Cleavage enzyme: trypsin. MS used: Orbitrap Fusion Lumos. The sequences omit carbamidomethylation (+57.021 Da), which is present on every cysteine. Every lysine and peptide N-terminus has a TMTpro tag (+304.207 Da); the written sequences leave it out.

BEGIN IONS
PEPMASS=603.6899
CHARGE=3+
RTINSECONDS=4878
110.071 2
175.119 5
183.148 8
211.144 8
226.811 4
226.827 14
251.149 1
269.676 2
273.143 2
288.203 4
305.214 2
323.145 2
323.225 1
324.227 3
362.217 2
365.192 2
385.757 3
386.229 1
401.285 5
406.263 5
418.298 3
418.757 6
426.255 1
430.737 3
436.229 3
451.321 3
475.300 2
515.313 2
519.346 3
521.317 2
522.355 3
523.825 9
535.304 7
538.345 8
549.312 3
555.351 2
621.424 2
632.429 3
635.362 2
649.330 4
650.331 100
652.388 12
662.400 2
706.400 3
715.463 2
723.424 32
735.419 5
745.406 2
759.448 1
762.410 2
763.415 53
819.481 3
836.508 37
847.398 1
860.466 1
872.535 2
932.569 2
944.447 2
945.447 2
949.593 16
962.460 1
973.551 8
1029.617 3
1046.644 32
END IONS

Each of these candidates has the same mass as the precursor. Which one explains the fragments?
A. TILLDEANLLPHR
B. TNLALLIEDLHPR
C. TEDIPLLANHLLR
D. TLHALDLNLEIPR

Choice C, TEDIPLLANHLLR. Counting the matched b and y ions gives 4 for A, 2 for B, 20 for C and 3 for D.

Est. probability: 99%
Fragment ions:
- 110.071: imm. H
- 175.119: y1
- 183.148: internal IP-CO
- 211.144: internal IP
- 251.149: internal HL
- 269.676: y4++
- 288.203: y2
- 305.214: cleaved tag
- 323.145: internal ANH
- 324.227: internal IPL
- 362.217: y6++
- 365.192: internal NHL
- 401.285: y3
- 406.263: b1
- 418.757: y7++
- 436.229: internal LANH
- 475.300: y8++
- 515.313: y9-NH3++
- 521.317: y4-NH3
- 523.825: y9++
- 535.304: b2
- 538.345: y4
- 635.362: y5-NH3
- 650.331: b3
- 652.388: y5
- 706.400: y6-NH3
- 723.424: y6
- 735.419: a4
- 745.406: b4-H2O
- 763.415: b4
- 819.481: y7-NH3
- 836.508: y7
- 860.466: b5
- 932.569: y8-NH3
- 949.593: y8
- 973.551: b6
- 1029.617: y9-NH3
- 1046.644: y9